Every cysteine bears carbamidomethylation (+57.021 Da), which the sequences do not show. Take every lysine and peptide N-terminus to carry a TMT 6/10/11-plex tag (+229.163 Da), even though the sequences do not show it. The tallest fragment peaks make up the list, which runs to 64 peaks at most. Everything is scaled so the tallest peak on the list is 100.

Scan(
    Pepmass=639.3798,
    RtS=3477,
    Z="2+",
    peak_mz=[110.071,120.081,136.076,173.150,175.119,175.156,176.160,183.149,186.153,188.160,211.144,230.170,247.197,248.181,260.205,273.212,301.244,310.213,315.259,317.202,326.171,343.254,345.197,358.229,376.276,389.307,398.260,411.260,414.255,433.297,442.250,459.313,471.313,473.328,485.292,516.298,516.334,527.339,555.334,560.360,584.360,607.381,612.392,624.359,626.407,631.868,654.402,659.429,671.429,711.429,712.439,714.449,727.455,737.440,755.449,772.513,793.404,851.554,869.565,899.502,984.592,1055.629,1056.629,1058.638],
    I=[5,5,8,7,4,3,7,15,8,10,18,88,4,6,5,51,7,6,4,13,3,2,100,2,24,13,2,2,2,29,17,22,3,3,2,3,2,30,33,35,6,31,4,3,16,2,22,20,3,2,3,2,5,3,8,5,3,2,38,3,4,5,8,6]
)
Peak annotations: y1 376.276, y3 624.359, b1 345.197, b2 442.250, b3 555.334, b4 654.402, b5 755.449, y2-64 459.313, y3-64 560.360, y4-64 659.429, y5-64 772.513, y6-64 869.565, b5-18 737.440, a1 317.202, a2 414.255, a3 527.339, a4 626.407, a5 727.455, prec-64^2 607.381, int PLV 310.213, int PLVT 411.260, intact tag 230.170
Peptide call: DPLVTM(ox)K (high)
Modifications: oxidation on M6
Elemental formula: C51[13C]8H102N10[15N]2O16S
Calculated mass: 1276.7467 Da
Precursor error: -1.3 ppm
Matched intensity: 65%
Bond coverage: 6 of 6
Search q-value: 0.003
Species: Mus musculus
Measured neutral mass: 1276.745 Da

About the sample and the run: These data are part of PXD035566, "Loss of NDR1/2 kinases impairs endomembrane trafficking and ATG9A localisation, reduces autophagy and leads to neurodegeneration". The sample is from Mus musculus. The study asks how loss of the kinases NDR1 and NDR2 in neurons affects brain proteostasis, endocytosis and autophagy. Hippocampi from five neuron-specific Ndr1/2 double knockout mice and five control littermates at postnatal day 20 were TMT 10-plex labelled and analysed for total proteome and phosphoproteome. Only two runs are deposited: one high-pH fraction of the total proteome acquired with two fragmentation methods. Conditions of this sample: strain: C57BL/6J background; material: hippocampus; time: postnatal day 20; extract: total proteome (phospho-enrichment flow-through), high-pH reversed-phase fraction; tmt mix: 5 control and 5 Ndr1/2 double knockout hippocampi; fraction: high-pH fraction 4. enzyme=trypsin. Recorded with HCD fragmentation (instrument: Orbitrap Eclipse).